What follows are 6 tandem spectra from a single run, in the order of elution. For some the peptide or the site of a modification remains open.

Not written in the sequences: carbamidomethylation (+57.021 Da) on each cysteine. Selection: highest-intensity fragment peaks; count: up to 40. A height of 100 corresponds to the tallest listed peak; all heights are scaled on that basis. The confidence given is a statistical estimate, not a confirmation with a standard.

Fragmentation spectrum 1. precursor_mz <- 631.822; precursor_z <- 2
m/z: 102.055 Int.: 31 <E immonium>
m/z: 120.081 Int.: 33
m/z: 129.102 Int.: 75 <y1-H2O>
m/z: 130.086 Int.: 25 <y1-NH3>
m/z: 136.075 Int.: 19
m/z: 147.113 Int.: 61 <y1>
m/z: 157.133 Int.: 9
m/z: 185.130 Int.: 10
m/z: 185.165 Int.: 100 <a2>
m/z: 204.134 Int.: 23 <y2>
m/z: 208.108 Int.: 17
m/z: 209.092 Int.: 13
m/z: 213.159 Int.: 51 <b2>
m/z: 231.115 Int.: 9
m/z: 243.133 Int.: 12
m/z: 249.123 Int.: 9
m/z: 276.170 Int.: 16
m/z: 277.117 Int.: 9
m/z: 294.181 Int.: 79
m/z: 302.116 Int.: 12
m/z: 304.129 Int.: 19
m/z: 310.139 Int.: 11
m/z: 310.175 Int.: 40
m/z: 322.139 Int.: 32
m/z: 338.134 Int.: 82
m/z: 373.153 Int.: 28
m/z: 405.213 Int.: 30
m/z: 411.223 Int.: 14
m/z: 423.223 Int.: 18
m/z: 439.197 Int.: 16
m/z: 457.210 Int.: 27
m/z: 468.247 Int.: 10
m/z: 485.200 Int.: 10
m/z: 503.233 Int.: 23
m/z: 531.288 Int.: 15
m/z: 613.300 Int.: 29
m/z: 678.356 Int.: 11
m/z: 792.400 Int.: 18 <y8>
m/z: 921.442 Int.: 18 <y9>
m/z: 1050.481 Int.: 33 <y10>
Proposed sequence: LVEEMNASGKGK (85%); or another sequence or form (15%)
Protein match: FACT complex subunit (NEMVEDRAFT_v1g247576, A7SV15)
Observed mass: 1261.629 Da
Residues the ladder does not order: L1-V2, M5-K10

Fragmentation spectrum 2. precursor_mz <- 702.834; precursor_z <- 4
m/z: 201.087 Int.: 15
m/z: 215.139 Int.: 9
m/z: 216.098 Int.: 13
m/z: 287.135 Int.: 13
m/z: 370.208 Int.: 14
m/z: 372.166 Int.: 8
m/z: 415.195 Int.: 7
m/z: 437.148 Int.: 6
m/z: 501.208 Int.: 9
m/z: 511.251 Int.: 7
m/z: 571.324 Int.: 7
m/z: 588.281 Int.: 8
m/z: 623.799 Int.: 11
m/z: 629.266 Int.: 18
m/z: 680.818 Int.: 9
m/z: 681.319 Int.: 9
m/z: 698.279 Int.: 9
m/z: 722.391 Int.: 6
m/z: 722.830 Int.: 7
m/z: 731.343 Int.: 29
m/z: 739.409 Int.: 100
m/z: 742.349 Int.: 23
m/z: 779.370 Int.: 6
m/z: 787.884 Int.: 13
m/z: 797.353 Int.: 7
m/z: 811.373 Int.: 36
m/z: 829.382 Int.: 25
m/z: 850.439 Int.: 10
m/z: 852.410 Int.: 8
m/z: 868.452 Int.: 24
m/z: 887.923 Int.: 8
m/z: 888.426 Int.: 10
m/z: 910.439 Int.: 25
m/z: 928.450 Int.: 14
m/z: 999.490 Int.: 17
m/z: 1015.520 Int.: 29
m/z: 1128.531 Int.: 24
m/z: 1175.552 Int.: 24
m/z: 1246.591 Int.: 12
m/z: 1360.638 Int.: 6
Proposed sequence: none found
Observed mass: 2807.307 Da

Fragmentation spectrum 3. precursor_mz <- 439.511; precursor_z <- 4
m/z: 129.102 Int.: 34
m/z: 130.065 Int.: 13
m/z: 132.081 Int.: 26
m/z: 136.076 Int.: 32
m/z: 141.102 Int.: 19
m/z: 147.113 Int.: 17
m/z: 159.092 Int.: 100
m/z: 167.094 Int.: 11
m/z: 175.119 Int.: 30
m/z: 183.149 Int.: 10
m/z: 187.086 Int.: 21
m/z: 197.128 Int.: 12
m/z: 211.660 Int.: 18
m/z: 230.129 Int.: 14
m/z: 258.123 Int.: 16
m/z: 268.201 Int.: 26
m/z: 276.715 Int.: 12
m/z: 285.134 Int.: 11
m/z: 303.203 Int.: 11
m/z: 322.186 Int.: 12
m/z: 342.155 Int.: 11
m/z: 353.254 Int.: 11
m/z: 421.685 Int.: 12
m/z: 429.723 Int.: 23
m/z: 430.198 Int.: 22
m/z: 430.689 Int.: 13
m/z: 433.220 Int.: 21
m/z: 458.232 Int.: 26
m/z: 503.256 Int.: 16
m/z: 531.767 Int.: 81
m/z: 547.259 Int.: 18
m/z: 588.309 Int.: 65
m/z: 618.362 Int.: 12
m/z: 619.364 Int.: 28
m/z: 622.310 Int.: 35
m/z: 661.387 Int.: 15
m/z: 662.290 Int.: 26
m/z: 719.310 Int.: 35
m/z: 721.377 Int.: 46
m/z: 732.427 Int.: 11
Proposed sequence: none found
Observed mass: 1754.015 Da

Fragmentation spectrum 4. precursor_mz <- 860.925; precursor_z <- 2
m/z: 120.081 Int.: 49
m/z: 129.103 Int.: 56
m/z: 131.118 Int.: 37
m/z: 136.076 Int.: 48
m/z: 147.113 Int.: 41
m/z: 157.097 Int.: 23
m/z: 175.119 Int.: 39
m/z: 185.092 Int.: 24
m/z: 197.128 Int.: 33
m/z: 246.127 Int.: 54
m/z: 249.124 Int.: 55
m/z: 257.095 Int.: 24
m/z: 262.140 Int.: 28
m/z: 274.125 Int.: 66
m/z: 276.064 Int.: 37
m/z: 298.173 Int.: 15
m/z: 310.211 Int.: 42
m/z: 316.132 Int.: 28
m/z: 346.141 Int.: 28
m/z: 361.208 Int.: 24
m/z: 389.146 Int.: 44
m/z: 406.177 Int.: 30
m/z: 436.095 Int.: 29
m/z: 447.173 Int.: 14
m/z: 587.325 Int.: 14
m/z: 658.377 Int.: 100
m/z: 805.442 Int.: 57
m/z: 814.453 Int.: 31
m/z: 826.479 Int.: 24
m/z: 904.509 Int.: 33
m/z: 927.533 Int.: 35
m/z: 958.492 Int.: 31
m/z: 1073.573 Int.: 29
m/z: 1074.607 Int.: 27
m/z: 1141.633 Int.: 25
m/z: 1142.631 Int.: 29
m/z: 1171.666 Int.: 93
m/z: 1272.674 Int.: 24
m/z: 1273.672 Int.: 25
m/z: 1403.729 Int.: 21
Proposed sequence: none found
Observed mass: 1719.835 Da

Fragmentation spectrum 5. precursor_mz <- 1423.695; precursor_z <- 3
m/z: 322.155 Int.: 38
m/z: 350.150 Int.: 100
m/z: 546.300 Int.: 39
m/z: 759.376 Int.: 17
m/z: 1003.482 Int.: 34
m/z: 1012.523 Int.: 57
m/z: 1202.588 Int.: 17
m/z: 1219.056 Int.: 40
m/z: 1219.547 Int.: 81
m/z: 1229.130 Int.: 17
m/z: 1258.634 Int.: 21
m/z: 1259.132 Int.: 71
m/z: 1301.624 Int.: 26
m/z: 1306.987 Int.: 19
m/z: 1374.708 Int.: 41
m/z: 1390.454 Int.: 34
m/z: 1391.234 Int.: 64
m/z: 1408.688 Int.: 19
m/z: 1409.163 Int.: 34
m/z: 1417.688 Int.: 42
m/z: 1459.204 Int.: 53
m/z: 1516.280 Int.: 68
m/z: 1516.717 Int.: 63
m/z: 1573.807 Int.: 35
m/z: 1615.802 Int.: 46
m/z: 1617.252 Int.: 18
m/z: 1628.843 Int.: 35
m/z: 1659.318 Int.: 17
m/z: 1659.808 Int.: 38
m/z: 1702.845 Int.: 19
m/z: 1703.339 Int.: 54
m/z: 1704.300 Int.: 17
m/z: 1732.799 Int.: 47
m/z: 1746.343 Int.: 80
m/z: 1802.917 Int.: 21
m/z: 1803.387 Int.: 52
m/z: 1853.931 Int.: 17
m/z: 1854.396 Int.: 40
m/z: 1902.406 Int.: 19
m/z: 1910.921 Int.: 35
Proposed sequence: unknown
Observed mass: 4268.063 Da

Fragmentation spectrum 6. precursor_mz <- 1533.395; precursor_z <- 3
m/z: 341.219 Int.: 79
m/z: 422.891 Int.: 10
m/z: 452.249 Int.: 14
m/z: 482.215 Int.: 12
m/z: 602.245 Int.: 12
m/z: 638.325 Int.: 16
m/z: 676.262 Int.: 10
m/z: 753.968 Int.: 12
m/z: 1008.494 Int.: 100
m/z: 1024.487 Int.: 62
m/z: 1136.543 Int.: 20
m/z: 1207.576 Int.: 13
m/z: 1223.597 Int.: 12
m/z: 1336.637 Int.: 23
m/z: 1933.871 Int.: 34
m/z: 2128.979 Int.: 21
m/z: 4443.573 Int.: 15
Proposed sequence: unknown
Observed mass: 4597.163 Da

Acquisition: Species sampled: Nematostella vectensis. The study compares proteomes, especially toxin abundances, across life stages of the sea anemone Nematostella vectensis. Unfertilized eggs (4 replicates) were re-run separately from other stages to avoid carry-over of abundant adult toxins, and one adult female sample was re-run for comparability with the earlier dataset. The enzyme used for digestion was trypsin. MS2 spectra: HCD, acquired on Q Exactive.